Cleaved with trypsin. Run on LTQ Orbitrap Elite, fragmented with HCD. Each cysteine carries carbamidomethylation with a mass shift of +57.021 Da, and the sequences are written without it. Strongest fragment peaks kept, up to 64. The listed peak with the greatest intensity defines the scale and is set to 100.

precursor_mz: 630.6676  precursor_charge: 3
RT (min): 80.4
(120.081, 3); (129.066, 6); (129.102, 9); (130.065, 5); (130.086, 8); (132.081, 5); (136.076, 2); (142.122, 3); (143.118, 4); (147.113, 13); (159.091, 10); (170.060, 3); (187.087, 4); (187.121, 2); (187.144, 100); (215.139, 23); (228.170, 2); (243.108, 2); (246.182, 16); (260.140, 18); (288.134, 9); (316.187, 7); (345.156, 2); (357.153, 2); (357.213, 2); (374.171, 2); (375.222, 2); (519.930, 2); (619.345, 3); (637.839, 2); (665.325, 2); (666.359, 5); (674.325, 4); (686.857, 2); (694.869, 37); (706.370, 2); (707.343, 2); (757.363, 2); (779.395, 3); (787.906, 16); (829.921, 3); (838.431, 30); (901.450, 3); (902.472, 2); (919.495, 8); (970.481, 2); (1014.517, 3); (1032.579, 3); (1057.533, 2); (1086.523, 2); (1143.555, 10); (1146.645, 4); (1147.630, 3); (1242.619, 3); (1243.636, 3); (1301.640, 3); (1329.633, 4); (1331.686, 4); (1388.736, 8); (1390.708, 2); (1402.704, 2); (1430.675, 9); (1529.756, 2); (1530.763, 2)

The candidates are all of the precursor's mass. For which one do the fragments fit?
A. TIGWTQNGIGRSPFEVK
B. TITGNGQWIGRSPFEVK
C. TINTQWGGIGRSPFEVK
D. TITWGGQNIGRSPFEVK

TITWGGQNIGRSPFEVK (D). b and y ions matched in the spectrum: 11 for A, 11 for B, 10 for C and 17 for D.

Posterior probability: 0.99
Ions assigned: 147.113 y(1) | 246.182 y(2) | 375.222 y(3) | 619.345 y(5) | 706.370 y(6) | 919.495 y(8) | 1032.579 y(9) | 1146.645 y(10) | 637.839 y(11)^2 | 1331.686 y(12) | 666.359 y(12)^2 | 1388.736 y(13) | 694.869 y(13)^2 | 787.906 y(14)^2 | 838.431 y(15)^2 | 215.139 b(2) | 316.187 b(3) | 129.102 y(1)-H2O | 130.086 y(1)-NH3 | 228.170 y(2)-H2O | 357.213 y(3)-H2O | 902.472 y(8)-NH3 | 779.395 y(14)-NH3^2 | 829.921 y(15)-NH3^2 | 187.144 a(2) | 243.108 QN internal | 260.140 TW-CO internal | 288.134 TW internal | 345.156 TWG internal | 357.153 GGQN internal | 374.171 PFE internal | 120.081 imm F | 159.091 imm W